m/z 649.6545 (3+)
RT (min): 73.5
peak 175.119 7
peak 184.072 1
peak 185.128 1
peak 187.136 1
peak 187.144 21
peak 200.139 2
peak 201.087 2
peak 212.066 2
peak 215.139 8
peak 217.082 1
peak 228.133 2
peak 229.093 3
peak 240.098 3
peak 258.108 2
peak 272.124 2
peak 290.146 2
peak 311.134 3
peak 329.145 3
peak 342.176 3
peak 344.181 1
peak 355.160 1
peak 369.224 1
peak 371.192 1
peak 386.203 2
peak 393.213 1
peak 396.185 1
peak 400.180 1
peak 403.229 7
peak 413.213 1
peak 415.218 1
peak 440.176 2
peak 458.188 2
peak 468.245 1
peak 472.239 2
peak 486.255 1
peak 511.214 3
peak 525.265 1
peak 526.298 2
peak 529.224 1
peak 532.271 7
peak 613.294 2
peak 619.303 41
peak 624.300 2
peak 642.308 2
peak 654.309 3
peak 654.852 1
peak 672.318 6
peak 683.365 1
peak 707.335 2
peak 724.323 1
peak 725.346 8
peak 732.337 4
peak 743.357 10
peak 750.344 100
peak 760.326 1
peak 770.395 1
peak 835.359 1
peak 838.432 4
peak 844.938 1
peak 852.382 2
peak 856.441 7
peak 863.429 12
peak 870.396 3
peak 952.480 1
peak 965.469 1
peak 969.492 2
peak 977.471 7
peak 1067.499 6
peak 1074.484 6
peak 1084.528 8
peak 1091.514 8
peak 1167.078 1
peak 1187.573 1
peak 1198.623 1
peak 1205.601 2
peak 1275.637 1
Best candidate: TIEQAEALNNIMSELDR [secure]
Formula: C80H135N23O31S; Monoisotopic mass: 1945.9415 Da; Mass error: +0.1 ppm; Explained intensity: 87%; Bonds covered: 14 of 16; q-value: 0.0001; Precursor neutral mass: 1945.942 Da; Residues whose order the peaks leave open: T1-I2, A5-E6
Assigned peaks: 175.119: y1; 185.128: internal AL; 187.144: a2; 200.139: internal LN-CO; 201.087: internal AE; 215.139: b2; 217.082: internal SE; 228.133: internal LN; 229.093: internal NN; 240.098: internal EQ-H2O; 258.108: internal EQ; 272.124: internal AEA; 290.146: y2; 311.134: internal EQA-H2O; 329.145: internal EQA; 342.176: internal LNN; 344.181: b3; 371.192: internal IEQ; 386.203: y3-NH3; 400.180: internal QAEA; 403.229: y3; 413.213: internal ALNN; 458.188: internal EQAE; 472.239: b4; 525.265: b5-H2O; 532.271: y4; 619.303: y5; 654.309: b6-H2O; 672.318: b6; 725.346: b7-H2O; 732.337: y6-H2O; 743.357: b7; 750.344: y6; 838.432: b8-H2O; 856.441: b8; 863.429: y7; 952.480: b9-H2O; 977.471: y8; 1067.499: b10-NH3; 1074.484: y9-NH3; 1084.528: b10; 1091.514: y9; 1187.573: y10-NH3; 1275.637: y11

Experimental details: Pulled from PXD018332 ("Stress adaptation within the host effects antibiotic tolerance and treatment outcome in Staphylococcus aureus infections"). In terms of species, the sample is from Staphylococcus aureus. Digestion: trypsin. Spectra were acquired on Q Exactive.